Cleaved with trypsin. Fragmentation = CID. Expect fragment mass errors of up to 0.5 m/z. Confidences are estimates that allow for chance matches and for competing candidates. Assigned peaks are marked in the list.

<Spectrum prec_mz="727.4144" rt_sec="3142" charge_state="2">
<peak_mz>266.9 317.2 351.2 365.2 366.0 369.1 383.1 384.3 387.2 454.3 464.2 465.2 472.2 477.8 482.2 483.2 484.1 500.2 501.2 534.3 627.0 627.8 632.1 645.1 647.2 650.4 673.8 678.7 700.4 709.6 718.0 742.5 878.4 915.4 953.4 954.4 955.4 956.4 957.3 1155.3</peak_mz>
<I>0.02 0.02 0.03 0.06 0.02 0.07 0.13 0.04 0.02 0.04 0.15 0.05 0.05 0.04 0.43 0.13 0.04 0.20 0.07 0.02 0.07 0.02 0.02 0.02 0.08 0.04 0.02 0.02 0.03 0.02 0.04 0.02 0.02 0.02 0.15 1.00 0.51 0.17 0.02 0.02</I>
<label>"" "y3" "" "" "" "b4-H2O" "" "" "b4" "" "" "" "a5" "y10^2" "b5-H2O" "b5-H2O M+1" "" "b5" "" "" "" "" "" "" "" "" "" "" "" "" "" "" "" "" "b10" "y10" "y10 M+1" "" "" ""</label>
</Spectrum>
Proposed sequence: TVVSIPDGPSALAVK (0.90)
Modifications: none
Calculated mass: 1452.8188 Da
Error: -3.1 ppm
Explained intensity: 67%
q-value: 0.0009
Measured neutral mass: 1452.814 Da
Order not shown by the fragments: T1-S4, P6-S10, A11-L12, A13-K15